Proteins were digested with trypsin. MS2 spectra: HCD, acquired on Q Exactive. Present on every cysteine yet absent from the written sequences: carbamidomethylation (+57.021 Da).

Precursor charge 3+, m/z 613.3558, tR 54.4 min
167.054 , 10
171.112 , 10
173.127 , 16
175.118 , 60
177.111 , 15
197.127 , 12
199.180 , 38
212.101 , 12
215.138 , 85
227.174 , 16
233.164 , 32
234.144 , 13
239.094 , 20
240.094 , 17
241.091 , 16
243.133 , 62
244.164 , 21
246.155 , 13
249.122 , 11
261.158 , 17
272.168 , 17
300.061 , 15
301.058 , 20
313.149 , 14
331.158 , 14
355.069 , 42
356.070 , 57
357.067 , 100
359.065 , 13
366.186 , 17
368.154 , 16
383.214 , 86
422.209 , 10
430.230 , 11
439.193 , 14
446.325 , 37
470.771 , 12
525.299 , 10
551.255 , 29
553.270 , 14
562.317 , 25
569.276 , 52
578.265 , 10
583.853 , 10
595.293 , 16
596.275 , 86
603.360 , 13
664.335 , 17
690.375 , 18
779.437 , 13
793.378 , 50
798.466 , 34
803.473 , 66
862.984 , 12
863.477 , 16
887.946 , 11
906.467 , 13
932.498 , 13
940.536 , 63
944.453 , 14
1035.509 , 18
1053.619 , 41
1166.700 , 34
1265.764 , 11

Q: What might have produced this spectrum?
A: IESATAVLLHSLAFLPR (confident, 99%)

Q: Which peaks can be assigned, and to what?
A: [(175.118, "y1"), (215.138, "a2"), (243.133, "b2"), (272.168, "y2"), (331.158, "int. SATA"), (470.771, "y8 2+"), (583.853, "y10 2+"), (603.360, "y5"), (798.466, "y15 2+"), (803.473, "y7"), (862.984, "y16 2+"), (940.536, "y8"), (1053.619, "y9"), (1166.700, "y10"), (1265.764, "y11")]